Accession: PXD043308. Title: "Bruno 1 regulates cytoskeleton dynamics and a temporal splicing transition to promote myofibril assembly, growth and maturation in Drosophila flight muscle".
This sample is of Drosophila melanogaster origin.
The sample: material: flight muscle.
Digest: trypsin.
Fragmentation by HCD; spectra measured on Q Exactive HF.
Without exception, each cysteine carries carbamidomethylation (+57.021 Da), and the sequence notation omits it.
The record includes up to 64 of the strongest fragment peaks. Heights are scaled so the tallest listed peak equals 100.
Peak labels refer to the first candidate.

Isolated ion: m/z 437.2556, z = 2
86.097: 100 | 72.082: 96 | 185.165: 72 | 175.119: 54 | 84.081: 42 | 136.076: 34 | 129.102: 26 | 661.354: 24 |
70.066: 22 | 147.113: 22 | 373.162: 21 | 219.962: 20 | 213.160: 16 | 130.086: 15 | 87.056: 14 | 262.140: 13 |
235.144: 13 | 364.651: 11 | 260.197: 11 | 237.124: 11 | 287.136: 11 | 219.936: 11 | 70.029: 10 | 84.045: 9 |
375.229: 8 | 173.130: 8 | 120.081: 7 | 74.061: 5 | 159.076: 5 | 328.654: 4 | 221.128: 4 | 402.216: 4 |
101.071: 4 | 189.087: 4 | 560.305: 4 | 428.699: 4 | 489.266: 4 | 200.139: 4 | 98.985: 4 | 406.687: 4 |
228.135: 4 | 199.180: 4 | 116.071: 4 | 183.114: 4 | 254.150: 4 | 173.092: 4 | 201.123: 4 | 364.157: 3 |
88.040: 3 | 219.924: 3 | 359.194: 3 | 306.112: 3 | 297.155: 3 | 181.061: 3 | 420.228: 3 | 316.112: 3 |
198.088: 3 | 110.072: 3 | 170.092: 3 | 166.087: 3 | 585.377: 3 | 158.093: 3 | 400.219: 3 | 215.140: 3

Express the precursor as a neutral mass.
872.497 Da, where the mass equals 2 times (m/z − 1.00728).

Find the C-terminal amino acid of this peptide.
Lysine, i.e. K.

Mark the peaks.
147.113 is y1 | 262.140 is y2 | 375.229 is y3 | 489.266 is y4 | 560.305 is y5 | 661.354 is y6 | 213.160 is b2 | 129.102 is y1-18 | 130.086 is y1-17 | 185.165 is a2 | 173.092 is internal TA | 200.139 is internal NL-28 | 215.140 is internal LT | 228.135 is internal NL | 287.136 is internal TAN | 400.219 is internal LTAN | 72.082 is imm. V | 74.061 is imm. T | 84.081 is imm. K-17 | 86.097 is imm. L/I | 87.056 is imm. N | 88.040 is imm. D

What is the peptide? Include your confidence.
VLTANLDK (firm, 99%)